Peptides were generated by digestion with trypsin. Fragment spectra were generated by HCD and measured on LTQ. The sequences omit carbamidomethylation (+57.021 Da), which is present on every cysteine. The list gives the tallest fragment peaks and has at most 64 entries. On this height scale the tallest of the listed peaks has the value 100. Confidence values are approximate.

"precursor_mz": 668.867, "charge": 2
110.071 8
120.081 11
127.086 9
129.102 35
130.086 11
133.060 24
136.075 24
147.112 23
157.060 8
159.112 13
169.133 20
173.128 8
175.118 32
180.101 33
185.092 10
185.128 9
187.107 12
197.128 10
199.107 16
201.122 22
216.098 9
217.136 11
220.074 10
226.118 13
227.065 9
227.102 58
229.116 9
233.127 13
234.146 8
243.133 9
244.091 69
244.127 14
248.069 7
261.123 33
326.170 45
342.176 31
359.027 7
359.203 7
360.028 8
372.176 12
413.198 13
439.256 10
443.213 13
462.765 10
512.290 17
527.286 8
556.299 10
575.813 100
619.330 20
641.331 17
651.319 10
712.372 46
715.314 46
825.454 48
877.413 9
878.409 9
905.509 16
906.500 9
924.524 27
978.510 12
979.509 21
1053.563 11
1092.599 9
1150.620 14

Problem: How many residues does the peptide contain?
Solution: A total of 12 residues.

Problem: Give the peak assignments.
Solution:
- 175.118: y1
- 512.290: y4
- 641.331: y5
- 712.372: y6
- 825.454: y7
- 924.524: y8
- 462.765: y8^2
- 1053.563: y9
- 527.286: y9^2
- 1150.620: y10
- 575.813: y10^2
- 619.330: y11^2
- 187.107: b2
- 413.198: b4
- 159.112: a2
- 326.170: internal-PEV
- 439.256: internal-PEVI
- 110.071: immonium H

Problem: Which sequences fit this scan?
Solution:
1. VSPEVIAEHTVR	near certain

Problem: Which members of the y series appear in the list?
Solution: y1, y4, y5, y6, y7, y8, y9, y10 and y11.